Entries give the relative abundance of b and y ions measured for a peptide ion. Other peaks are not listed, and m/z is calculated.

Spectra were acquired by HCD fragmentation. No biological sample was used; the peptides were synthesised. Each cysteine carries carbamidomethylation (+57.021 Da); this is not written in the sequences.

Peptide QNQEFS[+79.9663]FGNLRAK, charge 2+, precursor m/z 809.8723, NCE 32
147.113 : 270 (y1),
218.150 : 180 (y2),
243.109 : 579 (b2),
371.167 : 170 (b3),
374.251 : 260 (y3),
487.335 : 170 (y4),
500.210 : 150 (b4),
601.378 : 180 (y5),
658.399 : 999 (y6),
805.468 : 759 (y7),
972.466 : 490 (y8)

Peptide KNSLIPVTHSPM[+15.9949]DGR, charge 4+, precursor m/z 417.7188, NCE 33
175.119 : 370 (y1),
232.140 : 889 (y2),
243.145 : 320 (b2),
296.131 : 190 (y5++),
330.177 : 170 (b3),
347.167 : 80 (y3),
371.510 : 130 (y10+++),
443.261 : 999 (b4),
458.701 : 210 (y8++),
508.235 : 150 (y9++),
556.345 : 150 (b5),
556.761 : 250 (y10++),
591.255 : 470 (y5),
678.288 : 480 (y6),
815.346 : 180 (y7),
916.394 : 130 (y8)

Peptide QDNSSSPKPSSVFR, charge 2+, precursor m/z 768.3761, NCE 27
646.833 : 833 (y12++),
692.373 : 833 (y6),
917.520 : 999 (y8),
1004.552 : 166 (y9)

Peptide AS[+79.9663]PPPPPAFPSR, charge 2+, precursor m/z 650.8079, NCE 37
175.119 : 60 (y1),
337.685 : 40 (y6++),
359.204 : 50 (y3),
386.211 : 200 (y7++),
434.737 : 150 (y8++),
483.264 : 120 (y9++),
506.272 : 30 (y4),
531.790 : 30 (y10++),
577.309 : 20 (y5),
674.362 : 130 (y6),
771.415 : 280 (y7),
868.468 : 619 (y8),
965.520 : 999 (y9)